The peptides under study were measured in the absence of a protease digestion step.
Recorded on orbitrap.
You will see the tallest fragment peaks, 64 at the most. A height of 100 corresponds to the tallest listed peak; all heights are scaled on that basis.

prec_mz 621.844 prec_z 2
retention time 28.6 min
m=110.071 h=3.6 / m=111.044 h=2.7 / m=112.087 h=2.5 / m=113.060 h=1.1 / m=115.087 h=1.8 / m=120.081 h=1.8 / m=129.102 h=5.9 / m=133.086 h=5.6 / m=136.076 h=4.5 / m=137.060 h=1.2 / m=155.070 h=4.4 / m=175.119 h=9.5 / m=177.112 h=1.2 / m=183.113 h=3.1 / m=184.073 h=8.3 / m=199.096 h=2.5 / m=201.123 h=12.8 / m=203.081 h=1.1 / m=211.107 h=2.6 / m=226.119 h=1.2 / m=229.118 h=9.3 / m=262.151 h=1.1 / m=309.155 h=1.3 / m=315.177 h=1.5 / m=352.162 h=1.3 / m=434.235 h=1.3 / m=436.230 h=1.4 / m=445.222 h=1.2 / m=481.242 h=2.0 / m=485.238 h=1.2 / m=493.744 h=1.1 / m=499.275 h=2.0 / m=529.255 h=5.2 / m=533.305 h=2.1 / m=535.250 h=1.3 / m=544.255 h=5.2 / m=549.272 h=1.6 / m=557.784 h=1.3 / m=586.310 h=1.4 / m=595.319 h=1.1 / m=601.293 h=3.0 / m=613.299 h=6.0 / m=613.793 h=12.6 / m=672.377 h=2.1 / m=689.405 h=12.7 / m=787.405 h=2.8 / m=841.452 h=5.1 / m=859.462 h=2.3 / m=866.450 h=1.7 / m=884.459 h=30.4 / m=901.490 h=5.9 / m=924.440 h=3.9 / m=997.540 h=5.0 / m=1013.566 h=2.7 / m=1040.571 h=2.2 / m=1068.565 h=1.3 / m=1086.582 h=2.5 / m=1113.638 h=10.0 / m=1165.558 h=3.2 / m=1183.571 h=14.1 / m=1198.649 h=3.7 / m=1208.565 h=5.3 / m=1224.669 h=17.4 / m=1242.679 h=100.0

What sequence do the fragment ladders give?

A neutral mass of 1241.673 Da follows from the precursor at m/z 621.844 with charge 2+.

y series, C-terminal residue first, counted from water plus a proton (19.018):
y1 175.119: +156.101 = R
y2 262.151: +87.032 = S
y4 434.235: +172.084 = perhaps A + T (order unknown)
y5 533.305: +99.070 = V
y6 689.405: +156.100 = R
y8 901.490: +212.085 = perhaps D + P (order unknown)
y10 1113.638: +212.148 = perhaps L/I + V (order unknown)
Between the last y ion and the whole peptide (MH+): 129.04 = E

We read the b series from the N-terminus, starting from a proton (1.007):
b2 229.118: +228.111 = perhaps D + L/I, or E + V, or M + P (order unknown)
b(n) 1068.565: +839.447 = a gap that this step does not resolve
What remains between the final b ion and the whole peptide (MH+, less water)? 156.11 = R

From b 229.118, y 1113.638 and the neutral mass: 99.07 = V
From b 229.118, y 901.490 and the neutral mass: 113.08 = L/I

These singly charged ions give only part of the sequence: EVL(212.085 Da)RV(172.084 Da)SR. Mass does not tell L from I, so L stands for either.

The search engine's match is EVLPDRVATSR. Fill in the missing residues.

212.085 = PD (calculated 212.080)
172.084 = AT (calculated 172.085)
Calculated mass 1241.673 Da; observed 1241.673 Da.

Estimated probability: 0.99
Labelled peaks: {"immonium R-NH3": 112.087, "y1": 175.119, "a2": 201.123, "b2-H2O": 211.107, "b2": 229.118, "y2": 262.151, "y4": 434.235, "y9-NH3^2": 499.275, "y5": 533.305, "y6-NH3": 672.377, "y6": 689.405, "y7-NH3": 787.405, "y8-NH3": 884.459, "y8": 901.490, "y9-NH3": 997.540, "a10": 1040.571, "b10": 1068.565, "y10": 1113.638, "precursor": 1242.679}